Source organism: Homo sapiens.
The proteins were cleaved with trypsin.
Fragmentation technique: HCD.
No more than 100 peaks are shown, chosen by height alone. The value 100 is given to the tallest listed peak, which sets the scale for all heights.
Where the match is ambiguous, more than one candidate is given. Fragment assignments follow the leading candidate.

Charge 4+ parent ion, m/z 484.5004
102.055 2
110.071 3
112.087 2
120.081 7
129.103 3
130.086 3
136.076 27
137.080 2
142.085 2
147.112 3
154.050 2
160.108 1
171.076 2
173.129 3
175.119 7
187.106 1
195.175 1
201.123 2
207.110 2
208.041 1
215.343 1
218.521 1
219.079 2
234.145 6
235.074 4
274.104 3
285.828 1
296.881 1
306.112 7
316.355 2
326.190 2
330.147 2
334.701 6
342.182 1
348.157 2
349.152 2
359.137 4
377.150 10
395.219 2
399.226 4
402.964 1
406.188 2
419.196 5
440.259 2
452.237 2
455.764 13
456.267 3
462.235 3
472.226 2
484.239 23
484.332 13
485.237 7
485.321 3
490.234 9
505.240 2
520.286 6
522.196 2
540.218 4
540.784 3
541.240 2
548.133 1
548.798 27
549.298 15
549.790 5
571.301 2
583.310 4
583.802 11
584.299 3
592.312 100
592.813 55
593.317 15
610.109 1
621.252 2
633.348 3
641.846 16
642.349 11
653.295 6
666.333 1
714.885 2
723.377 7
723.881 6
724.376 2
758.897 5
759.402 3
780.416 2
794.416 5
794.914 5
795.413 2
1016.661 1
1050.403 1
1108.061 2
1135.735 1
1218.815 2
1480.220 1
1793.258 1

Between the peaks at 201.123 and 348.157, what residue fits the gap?
The spacing of 147.034 matches methionine (M) with oxidation, whose residue mass is 147.035.

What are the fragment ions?
y1 = 175.119; y5^2 = 334.701; y6^2 = 399.226; y7^2 = 455.764; y8^2 = 520.286; y9^2 = 548.798; y10^2 = 592.312; y11^2 = 641.846; y12^2 = 723.377; y13^2 = 758.897; y14^2 = 794.416; b2 = 201.123; b3 = 348.157; b4 = 419.196; b5 = 490.234; b6 = 653.295; y5-17^2 = 326.190; y6-17 = 780.416; y10-18^2 = 583.310; y10-17^2 = 583.802; b3-18 = 330.147; b5-18 = 472.226; a2 = 173.129; a5 = 462.235; internal VS = 187.106; internal M[+15.9949]A = 219.079; internal SM[+15.9949] = 235.074; internal SGE = 274.104; internal SM[+15.9949]A = 306.112; internal SM[+15.9949]AA = 377.150; E immonium = 102.055; H immonium = 110.071; R-17 immonium = 112.087; Y immonium = 136.076; Y immonium iso1 = 137.080; y7^2 iso1 = 456.267; y9^2 iso1 = 549.298; y10-17^2 iso1 = 584.299; y10^2 iso1 = 592.813; y10^2 iso2 = 593.317; y11^2 iso1 = 642.349; y12^2 iso1 = 723.881; y12^2 iso2 = 724.376; y13^2 iso1 = 759.402; y14^2 iso1 = 794.914; y14^2 iso2 = 795.413

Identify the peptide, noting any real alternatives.
ISM[+15.9949]AAYVSGELEHVTRR
Reliability: 0.99

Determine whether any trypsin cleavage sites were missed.
After R16; 1 in total.